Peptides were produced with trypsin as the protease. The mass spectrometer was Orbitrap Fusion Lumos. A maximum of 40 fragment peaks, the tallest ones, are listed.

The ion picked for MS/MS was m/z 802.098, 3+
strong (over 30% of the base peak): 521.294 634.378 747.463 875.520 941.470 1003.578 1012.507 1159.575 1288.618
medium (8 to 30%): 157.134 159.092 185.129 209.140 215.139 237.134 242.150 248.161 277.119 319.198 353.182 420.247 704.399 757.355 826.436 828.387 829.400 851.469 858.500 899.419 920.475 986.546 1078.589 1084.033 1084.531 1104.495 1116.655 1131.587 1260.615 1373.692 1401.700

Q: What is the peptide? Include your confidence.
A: LAGADREIDAFELQQILTTATK [near certain, 99%]

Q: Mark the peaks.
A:
a2: 157.13
b2: 185.13
internal LT: 215.14
b3: 242.15
y2: 248.16
internal FE: 277.12
y3: 319.20
y4: 420.25
y5: 521.29
y6: 634.38
y7: 747.46
b8: 826.44
y8-NH3: 858.50
y8: 875.52
b9: 941.47
y9-NH3: 986.55
y9: 1003.58
b10: 1012.51
y10: 1116.66
a11: 1131.59
b11: 1159.58
a12: 1260.62
b12: 1288.62
b13: 1401.70